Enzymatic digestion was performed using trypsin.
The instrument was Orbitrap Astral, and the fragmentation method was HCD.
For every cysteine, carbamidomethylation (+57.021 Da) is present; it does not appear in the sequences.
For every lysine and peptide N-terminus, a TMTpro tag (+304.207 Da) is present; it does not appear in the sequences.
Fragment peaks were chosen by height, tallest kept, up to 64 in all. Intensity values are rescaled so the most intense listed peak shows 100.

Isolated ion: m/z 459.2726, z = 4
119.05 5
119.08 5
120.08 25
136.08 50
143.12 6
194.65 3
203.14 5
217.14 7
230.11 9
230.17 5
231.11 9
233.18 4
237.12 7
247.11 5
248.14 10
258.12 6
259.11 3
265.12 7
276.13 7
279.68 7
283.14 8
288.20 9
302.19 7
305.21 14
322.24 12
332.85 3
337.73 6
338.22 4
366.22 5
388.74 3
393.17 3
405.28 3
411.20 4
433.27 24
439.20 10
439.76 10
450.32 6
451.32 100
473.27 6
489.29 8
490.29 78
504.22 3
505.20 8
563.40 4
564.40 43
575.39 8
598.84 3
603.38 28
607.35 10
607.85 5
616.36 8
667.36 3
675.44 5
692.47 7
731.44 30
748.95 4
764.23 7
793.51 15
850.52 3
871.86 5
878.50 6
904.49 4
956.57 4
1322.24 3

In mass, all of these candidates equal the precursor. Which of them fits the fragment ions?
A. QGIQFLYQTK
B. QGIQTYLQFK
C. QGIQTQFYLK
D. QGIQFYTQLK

Answer: D

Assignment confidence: high
Marked peaks: 120.08 = immonium F; 136.08 = immonium Y; 230.11 = int. TQ; 237.12 = int. YT-CO; 247.11 = int. YT-H2O; 248.14 = int. QF-CO; 265.12 = int. YT; 276.13 = int. QF; 305.21 = cleaved tag; 338.22 = y(3)-NH3^2; 388.74 = y(4)-NH3^2; 393.17 = int. YTQ; 405.28 = a(1); 433.27 = b(1); 439.20 = int. QFY; 451.32 = y(1); 473.27 = b(2)-NH3; 490.29 = b(2); 564.40 = y(2); 575.39 = a(3); 603.38 = b(3); 607.35 = y(7)-H2O^2; 607.85 = y(7)-NH3^2; 616.36 = y(7)^2; 675.44 = y(3)-NH3; 692.47 = y(3); 731.44 = b(4); 793.51 = y(4); 878.50 = b(5); 956.57 = y(5)